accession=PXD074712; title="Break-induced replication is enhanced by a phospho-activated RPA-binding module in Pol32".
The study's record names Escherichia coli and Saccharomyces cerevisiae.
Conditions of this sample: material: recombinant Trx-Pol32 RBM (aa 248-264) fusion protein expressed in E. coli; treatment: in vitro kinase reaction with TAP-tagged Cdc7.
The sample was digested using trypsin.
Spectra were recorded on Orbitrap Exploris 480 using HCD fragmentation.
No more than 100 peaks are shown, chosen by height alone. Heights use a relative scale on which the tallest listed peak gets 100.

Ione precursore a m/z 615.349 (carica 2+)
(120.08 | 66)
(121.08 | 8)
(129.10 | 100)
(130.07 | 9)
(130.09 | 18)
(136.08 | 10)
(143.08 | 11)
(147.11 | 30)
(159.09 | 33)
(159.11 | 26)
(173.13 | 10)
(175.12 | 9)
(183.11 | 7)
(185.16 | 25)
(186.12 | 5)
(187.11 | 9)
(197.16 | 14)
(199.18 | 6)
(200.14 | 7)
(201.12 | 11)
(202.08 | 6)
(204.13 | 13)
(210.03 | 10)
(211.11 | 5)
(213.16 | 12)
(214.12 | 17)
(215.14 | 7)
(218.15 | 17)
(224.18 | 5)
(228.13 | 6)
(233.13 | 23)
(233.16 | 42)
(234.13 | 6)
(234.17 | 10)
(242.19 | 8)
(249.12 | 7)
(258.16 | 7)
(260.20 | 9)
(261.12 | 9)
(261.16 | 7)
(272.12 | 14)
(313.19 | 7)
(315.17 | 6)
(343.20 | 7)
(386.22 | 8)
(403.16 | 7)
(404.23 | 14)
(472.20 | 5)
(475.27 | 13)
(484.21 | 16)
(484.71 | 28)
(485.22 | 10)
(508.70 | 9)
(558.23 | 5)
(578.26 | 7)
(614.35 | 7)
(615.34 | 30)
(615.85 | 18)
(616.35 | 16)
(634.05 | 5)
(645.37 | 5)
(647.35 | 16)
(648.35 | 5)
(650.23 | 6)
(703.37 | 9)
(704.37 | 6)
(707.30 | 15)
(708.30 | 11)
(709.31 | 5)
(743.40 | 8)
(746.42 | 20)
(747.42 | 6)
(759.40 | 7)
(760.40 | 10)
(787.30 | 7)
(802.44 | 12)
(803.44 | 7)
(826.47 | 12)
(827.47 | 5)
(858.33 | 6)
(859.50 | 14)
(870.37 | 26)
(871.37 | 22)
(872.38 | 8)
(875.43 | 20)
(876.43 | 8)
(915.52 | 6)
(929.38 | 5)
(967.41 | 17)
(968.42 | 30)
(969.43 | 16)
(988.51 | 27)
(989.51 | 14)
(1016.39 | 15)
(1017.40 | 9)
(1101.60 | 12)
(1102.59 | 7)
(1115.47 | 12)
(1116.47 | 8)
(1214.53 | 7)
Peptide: KLIDDAVAWAK (very high)
Mods: none
Elemental formula: C57H92N14O16
Bond coverage: 9 of 10
Source protein: Transaldolase B (talB, P0A871)
Position in protein: 50-60
Taxon: Escherichia coli
Annotation:
129.10 y1-H2O
130.09 y1-NH3
147.11 y1
159.09 imm. W
200.14 y2-H2O
201.12 y2-NH3
218.15 y2
224.18 b2-H2O
242.19 b2
404.23 y3
475.27 y4
615.34 precursor²⁺
615.85 precursor²⁺ M+1
616.35 precursor²⁺ M+2
645.37 y6
760.40 y7
826.47 b8
827.47 b8 M+1
875.43 y8
876.43 y8 M+1
988.51 y9
989.51 y9 M+1
1101.60 y10
Another precursor seems to contribute: VGDVLVTSGLGGR (2+), giving y1 175.12, b3 272.12, y7 647.35, y8 746.42, y9 859.50